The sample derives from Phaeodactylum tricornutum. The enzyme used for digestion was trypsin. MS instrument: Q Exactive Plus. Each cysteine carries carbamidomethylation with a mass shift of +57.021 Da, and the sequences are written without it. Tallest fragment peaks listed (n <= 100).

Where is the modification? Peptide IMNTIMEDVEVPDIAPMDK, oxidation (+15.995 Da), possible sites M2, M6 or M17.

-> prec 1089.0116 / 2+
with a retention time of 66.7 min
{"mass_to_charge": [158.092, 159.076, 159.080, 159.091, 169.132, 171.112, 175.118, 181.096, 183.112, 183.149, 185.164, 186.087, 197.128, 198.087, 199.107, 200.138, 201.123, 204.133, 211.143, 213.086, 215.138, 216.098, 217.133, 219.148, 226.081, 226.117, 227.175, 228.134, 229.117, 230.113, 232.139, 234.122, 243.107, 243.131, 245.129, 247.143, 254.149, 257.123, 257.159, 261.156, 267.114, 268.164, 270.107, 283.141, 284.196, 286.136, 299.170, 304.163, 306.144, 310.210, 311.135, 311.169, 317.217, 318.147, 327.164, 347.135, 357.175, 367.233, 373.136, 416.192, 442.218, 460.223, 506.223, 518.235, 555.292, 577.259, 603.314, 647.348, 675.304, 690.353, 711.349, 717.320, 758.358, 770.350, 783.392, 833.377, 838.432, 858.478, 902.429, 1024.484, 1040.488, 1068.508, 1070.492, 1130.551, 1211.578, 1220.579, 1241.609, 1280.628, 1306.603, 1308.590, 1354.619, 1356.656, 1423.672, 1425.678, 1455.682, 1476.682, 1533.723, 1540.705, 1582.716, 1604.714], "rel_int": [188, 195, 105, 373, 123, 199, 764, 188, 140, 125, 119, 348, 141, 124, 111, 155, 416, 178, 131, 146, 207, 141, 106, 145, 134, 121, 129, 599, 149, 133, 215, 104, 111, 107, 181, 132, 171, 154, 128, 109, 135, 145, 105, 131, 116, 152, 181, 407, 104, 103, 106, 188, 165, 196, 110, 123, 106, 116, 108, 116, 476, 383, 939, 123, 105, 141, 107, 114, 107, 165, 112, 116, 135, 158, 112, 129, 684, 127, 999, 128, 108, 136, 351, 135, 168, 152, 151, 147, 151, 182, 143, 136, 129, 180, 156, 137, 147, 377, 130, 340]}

The modification must be on M17, not on M6, to fit y(4) at 506.223, y(6) at 690.353 and y(8) at 902.429. Supporting ion data: b(4) at 460.223, y(4) at 506.223 and y(8) at 902.429. Fit: M17, not M2. The modification is located at M17, i.e. IMNTIMEDVEVPDIAPM(ox)DK.

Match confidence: 99%
Annotated peaks: {"217.133": "a(2)", "245.129": "b(2)", "347.135": "MNT internal", "442.218": "b(4)-18", "460.223": "b(4)", "506.223": "y(4)", "555.292": "b(5)-18", "577.259": "y(5)", "690.353": "y(6)", "833.377": "b(7)", "838.432": "y(8)-64", "902.429": "y(8)", "1130.551": "y(10)", "1211.578": "y(11)-18", "1280.628": "y(12)-64", "1354.619": "b(12)-18", "1455.682": "y(13)-18", "1604.714": "y(14)"}